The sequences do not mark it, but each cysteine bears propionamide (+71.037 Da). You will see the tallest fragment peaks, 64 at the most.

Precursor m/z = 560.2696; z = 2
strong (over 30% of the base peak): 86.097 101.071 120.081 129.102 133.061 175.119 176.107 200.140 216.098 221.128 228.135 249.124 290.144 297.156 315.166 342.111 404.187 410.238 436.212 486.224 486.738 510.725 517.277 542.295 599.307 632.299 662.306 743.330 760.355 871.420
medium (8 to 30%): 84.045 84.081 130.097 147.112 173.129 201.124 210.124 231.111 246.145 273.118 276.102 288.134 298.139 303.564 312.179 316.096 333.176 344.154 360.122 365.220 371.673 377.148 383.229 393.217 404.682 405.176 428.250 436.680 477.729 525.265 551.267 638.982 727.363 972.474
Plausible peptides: {"FTGSQICHR": "high, 99%"}
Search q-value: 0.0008
Taxon: Bos taurus
Precursor neutral mass: 1118.525 Da
Stretches of unproven order: G3-S4
What each peak is: 84.045 = immonium Q-NH3, 86.097 = immonium L/I, 101.071 = immonium Q, 120.081 = immonium F, 175.119 = y1, 221.128 = a2, 231.111 = b2-H2O, 249.124 = b2, 273.118 = internal GSQ, 288.134 = b3-H2O, 312.179 = y2, 436.212 = y7++, 477.729 = y8-H2O++, 486.224 = y3, 486.738 = y8++, 551.267 = prec-H2O++, 599.307 = y4, 727.363 = y5, 871.420 = y7, 972.474 = y8

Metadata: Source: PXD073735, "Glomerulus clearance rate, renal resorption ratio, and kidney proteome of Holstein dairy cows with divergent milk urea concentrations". Origin (species): Bos taurus. The sample: strain: German Holstein; material: kidney cortex and medulla; medium: total mixed ration, 15% crude protein. Protease: trypsin. Instrument: Q Exactive HF.